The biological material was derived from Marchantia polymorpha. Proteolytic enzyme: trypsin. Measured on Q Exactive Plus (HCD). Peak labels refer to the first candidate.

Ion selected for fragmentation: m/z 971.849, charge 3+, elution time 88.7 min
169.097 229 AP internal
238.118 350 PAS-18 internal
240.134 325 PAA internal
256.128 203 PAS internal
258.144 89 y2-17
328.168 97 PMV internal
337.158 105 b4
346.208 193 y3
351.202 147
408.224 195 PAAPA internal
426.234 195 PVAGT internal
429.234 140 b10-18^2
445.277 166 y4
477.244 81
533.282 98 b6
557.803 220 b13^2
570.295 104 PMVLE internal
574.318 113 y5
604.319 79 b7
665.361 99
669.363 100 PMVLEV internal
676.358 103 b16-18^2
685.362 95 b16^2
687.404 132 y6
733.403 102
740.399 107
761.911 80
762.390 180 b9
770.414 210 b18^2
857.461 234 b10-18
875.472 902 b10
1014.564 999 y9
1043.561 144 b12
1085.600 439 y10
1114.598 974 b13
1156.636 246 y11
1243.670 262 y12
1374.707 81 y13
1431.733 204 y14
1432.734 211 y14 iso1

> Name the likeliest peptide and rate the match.
HAGAPVAGTIPAAPASLGMSAAPMVLEVAQK
Assignment confidence: very high, 99%
Next best: none found

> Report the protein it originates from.
Thioredoxin domain-containing protein (AXG93_17s1020, A0A176VHX6), residues 107 to 137.

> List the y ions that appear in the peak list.
y3, y4, y5, y6, y9, y10, y11, y12, y13 and y14.